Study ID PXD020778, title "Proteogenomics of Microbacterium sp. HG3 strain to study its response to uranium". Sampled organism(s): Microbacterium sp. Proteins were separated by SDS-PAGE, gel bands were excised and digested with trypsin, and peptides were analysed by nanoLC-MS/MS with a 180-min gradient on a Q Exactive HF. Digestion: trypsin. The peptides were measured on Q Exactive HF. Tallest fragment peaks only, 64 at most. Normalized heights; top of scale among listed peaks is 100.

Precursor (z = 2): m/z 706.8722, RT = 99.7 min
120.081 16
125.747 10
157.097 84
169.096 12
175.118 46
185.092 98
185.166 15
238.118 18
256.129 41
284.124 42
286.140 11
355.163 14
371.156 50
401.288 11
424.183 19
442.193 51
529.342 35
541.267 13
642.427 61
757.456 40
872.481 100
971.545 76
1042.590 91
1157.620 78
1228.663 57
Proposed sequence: SPADAVDDLGALLR
How sure: very high
PTMs: none
Molecular formula: C60H101N17O22
Calculated mass: 1411.7307 Da
Share of listed intensity explained: 96%
Cleavages seen: 10 of 13
Order taken from the database: S1-P2, G10-A11
Labelled peaks:
- 157.10: a2
- 169.10: internal-PA
- 175.12: y1
- 185.09: b2
- 238.12: b3-H2O
- 256.13: b3
- 284.12: internal-PAD
- 286.14: internal-DAV
- 355.16: internal-PADA
- 371.16: b4
- 401.29: y3
- 424.18: b5-H2O
- 442.19: b5
- 529.34: y5
- 541.27: b6
- 642.43: y6
- 757.46: y7
- 872.48: y8
- 971.55: y9
- 1042.59: y10
- 1157.62: y11
- 1228.66: y12